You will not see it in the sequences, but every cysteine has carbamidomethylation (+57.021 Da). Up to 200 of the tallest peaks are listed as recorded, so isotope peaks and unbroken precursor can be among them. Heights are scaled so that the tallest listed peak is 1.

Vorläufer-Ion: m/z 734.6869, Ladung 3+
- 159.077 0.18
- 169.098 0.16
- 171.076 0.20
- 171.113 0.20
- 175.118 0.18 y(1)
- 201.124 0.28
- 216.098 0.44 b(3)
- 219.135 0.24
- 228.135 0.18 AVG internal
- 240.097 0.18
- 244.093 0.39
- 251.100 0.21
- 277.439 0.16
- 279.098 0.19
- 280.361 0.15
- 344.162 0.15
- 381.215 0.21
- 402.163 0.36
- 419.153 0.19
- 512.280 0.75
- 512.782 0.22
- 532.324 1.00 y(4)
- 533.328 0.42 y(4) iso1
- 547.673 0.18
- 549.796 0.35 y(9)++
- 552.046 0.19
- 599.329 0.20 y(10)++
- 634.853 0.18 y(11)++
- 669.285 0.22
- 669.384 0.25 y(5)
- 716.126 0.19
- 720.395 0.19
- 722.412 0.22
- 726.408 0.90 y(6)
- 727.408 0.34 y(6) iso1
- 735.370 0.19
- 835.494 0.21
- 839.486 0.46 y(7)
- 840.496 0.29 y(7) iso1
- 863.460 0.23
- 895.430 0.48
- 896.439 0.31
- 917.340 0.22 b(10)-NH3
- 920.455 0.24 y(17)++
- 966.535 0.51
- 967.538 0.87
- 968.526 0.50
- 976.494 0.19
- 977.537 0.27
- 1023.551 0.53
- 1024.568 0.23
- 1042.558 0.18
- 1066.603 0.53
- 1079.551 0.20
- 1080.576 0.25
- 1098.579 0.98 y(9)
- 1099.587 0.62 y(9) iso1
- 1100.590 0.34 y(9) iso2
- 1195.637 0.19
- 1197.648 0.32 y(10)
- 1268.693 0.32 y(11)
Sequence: AGSM(ox)DNGDGIAVGW(ox)LGHPIFR
Chance of being right: 0.75
Neutral mass: 2201.039 Da

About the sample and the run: The sample comes from Nicotiana benthamiana. Conditions of this sample: material: leaf; treatment: biotin labelling; extract: streptavidin enrichment of biotinylated proteins. Proteins were subjected to digestion with trypsin. Setup: Q Exactive, HCD.